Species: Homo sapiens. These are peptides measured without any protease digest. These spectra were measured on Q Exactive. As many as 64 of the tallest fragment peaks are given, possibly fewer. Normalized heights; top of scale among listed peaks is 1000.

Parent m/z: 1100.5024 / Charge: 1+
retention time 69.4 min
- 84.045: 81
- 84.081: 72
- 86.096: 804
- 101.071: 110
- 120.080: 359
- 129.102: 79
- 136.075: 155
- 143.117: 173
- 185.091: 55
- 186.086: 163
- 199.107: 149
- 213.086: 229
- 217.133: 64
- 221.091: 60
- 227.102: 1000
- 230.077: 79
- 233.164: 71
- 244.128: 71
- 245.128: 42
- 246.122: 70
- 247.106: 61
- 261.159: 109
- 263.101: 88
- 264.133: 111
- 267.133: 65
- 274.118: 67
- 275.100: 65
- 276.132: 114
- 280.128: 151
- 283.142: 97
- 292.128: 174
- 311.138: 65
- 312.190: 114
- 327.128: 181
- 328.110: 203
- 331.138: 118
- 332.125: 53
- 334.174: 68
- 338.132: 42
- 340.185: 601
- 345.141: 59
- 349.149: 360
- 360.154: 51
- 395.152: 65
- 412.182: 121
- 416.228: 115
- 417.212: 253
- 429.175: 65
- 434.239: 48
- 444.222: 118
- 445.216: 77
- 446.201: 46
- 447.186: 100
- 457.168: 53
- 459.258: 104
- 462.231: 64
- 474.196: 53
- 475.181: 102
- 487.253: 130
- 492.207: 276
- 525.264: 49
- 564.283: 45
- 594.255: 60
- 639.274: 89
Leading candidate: QYGIFPDNF (prob. 98%)
Modifications: none
Molecular formula: C53H69N11O15
Calculated mass: 1099.4975 Da
Precursor error: -2.1 ppm
Source protein: Small ribosomal subunit protein mS27 (MRPS27, Q92552)
Position in protein: 134-142
Stretches of unproven order: Q1-Y2, N8-F9
Fragment ions: imm L/I 86.096, b3 349.149, imm F 120.080, y4 492.207, int. PDN 327.128, b2 292.128, imm Y 136.075, y2 280.128, b4-18 444.222, a2 264.133, a1 101.071, y4-17 475.181, y5 639.274, imm Q-17 84.045, int. YGI 334.174, y3 395.152, b4 462.231, y4-18 474.196, int. FPD 360.154, a4 434.239